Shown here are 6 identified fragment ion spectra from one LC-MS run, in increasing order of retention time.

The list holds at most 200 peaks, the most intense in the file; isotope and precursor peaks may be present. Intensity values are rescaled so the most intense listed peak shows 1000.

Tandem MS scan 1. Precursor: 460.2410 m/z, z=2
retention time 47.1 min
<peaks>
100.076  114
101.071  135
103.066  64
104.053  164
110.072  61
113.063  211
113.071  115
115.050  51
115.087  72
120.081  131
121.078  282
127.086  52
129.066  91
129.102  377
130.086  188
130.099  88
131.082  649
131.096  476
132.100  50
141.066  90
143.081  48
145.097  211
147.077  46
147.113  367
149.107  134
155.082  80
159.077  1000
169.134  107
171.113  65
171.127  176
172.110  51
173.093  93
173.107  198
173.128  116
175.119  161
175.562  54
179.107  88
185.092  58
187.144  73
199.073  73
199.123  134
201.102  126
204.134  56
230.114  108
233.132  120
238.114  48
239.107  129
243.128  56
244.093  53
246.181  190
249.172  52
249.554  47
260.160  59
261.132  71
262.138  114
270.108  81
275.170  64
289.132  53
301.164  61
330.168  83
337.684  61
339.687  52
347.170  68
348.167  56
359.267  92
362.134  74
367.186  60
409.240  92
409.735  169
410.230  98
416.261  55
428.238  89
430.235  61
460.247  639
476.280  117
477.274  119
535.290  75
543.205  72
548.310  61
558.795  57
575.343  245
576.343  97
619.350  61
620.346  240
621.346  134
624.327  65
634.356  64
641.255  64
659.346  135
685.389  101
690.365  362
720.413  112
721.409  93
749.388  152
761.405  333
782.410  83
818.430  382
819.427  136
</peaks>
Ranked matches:
1) TGADSELVK (confidence 99%)
Cleavages seen: 7 of 8 | Species: Physcomitrium patens
Ions assigned:
ion	m/z
y1	147.113
y2	246.181
y3	359.267
y5	575.343
y6	690.365
y7	761.405
y8	818.430
b2	159.077
b3	230.114
y1-H2O	129.102
y1-NH3	130.086
b2-H2O	141.066
b6-H2O	543.205
a2	131.082
internal GAD	244.093
internal SEL	330.168
y5 isotope	576.343
y8 isotope	819.427
Apparently also in the isolation window: ATDVM[Oxidation]IAGK (2+, m/z 461.24): b2 173.093, y2 204.134, y3 275.170, y5 535.290, y6 634.356, y7 749.388

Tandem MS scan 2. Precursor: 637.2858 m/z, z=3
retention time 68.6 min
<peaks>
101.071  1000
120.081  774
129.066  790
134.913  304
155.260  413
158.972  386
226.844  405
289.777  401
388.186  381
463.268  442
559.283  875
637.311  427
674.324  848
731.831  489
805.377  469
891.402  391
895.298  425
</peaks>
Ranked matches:
1) GAGDFDTAEETEKPGTER (confidence 90%)
Cleavages seen: 5 of 17 | Species: Physcomitrium patens
Ions assigned:
ion	m/z
y5	559.283
y12++	674.324
y13++	731.831
y14++	805.377
y16++	891.402
b2	129.066
y3-NH3	388.186
a2	101.071
immonium F	120.081

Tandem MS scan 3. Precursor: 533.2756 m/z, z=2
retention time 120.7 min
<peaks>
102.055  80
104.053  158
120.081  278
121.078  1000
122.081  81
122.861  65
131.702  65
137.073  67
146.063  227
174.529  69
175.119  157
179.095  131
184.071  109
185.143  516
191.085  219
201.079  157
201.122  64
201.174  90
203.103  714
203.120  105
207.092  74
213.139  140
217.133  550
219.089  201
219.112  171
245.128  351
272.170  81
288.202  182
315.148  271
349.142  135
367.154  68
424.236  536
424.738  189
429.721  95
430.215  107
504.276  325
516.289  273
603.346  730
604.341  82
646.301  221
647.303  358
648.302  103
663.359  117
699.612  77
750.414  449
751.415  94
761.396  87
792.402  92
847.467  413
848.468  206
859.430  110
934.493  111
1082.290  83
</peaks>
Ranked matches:
1) MSPFVSELR (confidence 99%)
Cleavages seen: 7 of 8 | Species: Physcomitrium patens
Ions assigned:
ion	m/z
y1	175.119
y2	288.202
y4	504.276
y5	603.346
y6	750.414
y7	847.467
y7++	424.236
y8	934.493
a2	191.085
immonium E	102.055
immonium M	104.053
immonium F	120.081
y7++ isotope	424.738
y6 isotope	751.415
y7 isotope	848.468

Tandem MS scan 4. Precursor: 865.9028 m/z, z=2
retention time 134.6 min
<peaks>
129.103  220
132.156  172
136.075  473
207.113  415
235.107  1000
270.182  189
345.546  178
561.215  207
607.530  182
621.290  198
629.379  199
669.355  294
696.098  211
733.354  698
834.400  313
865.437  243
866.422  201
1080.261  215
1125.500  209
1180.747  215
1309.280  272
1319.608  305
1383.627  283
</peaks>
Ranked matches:
1) YAISADEFTPDM[Oxidation]VGAK (confidence 90%)
Cleavages seen: 5 of 15 | Species: Physcomitrium patens
Ions assigned:
ion	m/z
y7	733.354
y8	834.400
y13	1383.627
b2	235.107
b6	621.290
y1-H2O	129.103
y7-CH4SO	669.355
y13-CH4SO	1319.608
a2	207.113
immonium Y	136.075

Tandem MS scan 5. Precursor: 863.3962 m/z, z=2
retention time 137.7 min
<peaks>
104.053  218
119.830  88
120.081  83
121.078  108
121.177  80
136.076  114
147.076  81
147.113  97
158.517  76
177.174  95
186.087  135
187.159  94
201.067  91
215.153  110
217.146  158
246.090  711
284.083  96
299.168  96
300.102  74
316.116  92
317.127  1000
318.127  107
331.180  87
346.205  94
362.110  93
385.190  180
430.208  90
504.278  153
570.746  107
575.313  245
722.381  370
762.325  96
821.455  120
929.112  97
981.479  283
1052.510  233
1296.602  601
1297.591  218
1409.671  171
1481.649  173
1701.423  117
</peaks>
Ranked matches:
1) MNAIDEAC[Carbamidomethyl]VFAGTAQK (confidence 90%)
Cleavages seen: 11 of 15 | Species: Physcomitrium patens
Ions assigned:
ion	m/z
y1	147.113
y3	346.205
y5	504.278
y6	575.313
y7	722.381
y8	821.455
y9	981.479
y10	1052.510
y12	1296.602
y13	1409.671
b2	246.090
b3	317.127
b4	430.208
b3-NH3	300.102
internal NA	186.087
internal NAI	299.168
immonium M	104.053
immonium F	120.081
b3 isotope	318.127

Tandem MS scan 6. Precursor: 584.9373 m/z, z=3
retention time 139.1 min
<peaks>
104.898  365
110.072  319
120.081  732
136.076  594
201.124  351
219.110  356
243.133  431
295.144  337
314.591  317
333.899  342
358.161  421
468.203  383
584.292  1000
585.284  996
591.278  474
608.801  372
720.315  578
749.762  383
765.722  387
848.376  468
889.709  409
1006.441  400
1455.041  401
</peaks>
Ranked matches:
1) EFLEDIASQESEAER (confidence 90%)
Cleavages seen: 5 of 14 | Species: Physcomitrium patens
Ions assigned:
ion	m/z
y5	591.278
y6	720.315
y7	848.376
y8++	468.203
y9	1006.441
internal LED	358.161
immonium F	120.081

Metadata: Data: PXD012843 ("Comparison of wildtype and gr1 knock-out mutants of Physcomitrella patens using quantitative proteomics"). Source organism: Physcomitrium patens. Experimental condition: material: protonema; treatment: high light; time: 1 h; mixed genotypes: wild type background (plastid roGFP2 sensor line) and gr1 knockout. The peptides result from digestion with trypsin. Fragmentation by HCD; spectra measured on Q Exactive.